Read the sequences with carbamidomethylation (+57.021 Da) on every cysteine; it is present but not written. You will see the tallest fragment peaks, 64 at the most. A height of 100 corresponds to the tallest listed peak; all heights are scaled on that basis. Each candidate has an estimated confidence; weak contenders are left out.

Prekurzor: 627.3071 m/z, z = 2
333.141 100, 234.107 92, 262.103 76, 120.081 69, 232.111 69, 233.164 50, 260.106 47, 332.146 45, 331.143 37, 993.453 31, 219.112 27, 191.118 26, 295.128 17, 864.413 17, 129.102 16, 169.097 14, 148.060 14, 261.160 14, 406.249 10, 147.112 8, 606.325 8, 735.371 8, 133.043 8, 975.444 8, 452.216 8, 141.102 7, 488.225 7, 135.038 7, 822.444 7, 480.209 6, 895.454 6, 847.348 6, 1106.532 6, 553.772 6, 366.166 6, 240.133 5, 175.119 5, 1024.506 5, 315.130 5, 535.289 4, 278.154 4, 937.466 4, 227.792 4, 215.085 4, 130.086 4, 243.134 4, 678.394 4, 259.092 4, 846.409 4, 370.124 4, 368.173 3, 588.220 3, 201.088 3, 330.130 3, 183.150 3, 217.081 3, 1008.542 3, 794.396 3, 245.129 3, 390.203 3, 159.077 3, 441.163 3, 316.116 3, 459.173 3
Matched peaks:
m/z 147.112: y1 +K
m/z 278.154: y2 +M
m/z 406.249: y3 +K
m/z 535.289: y4 +E
m/z 606.325: y5 +A
m/z 735.371: y6 +E
m/z 864.413: y7 +E
m/z 993.453: y8 +E
m/z 1106.532: y9 +L
m/z 553.772: y9++
m/z 261.160: b2 +FL
m/z 390.203: b3 +E
m/z 129.102: y1-H2O
m/z 130.086: y1-NH3
m/z 846.409: y7-H2O
m/z 975.444: y8-H2O
m/z 488.225: y8-H2O++
m/z 233.164: a2
m/z 330.130: int. EEA
m/z 459.173: int. EEEA
m/z 120.081: immonium F
Best candidate: FLEEEAEKMK - near certain
PTMs: none
Calculated mass: 1252.6009 Da
Mass error: -1.0 ppm
Intensity explained: 29%

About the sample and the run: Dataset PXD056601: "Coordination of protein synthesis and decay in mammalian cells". The sample is from Mus musculus. The digestion used trypsin. MS instrument: Orbitrap Exploris 480 | fragmentation: HCD.